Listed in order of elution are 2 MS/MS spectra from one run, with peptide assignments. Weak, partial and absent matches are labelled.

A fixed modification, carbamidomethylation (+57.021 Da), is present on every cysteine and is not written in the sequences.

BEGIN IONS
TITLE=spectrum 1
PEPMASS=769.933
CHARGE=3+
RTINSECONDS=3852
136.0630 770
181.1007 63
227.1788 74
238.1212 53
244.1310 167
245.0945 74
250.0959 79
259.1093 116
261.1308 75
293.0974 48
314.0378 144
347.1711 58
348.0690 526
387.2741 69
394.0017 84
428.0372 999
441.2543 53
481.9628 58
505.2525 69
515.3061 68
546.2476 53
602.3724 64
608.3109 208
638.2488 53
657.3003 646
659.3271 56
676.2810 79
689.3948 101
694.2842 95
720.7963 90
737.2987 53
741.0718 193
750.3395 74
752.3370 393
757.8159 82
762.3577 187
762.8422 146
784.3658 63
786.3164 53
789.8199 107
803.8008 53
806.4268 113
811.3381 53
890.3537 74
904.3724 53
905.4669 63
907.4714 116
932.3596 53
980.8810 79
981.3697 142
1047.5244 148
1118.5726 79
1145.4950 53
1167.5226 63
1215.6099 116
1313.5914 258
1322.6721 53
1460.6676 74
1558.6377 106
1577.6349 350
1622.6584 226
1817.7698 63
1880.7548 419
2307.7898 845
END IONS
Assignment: no reliable match

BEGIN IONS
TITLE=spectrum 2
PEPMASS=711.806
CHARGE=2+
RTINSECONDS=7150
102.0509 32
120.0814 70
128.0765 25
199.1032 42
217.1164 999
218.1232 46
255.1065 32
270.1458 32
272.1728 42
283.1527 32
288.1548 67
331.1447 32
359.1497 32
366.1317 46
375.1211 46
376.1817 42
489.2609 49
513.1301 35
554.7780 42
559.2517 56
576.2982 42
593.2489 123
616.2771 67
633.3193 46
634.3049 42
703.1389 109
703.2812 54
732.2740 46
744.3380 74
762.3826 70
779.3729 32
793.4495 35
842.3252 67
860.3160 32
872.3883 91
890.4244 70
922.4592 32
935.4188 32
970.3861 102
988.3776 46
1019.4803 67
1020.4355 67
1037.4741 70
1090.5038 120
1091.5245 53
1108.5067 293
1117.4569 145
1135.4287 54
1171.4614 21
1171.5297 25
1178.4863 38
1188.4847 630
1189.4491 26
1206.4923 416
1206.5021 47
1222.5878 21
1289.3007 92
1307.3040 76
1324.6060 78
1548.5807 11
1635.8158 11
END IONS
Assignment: unassigned

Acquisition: Protease used: trypsin. Spectra from TripleTOF 5600.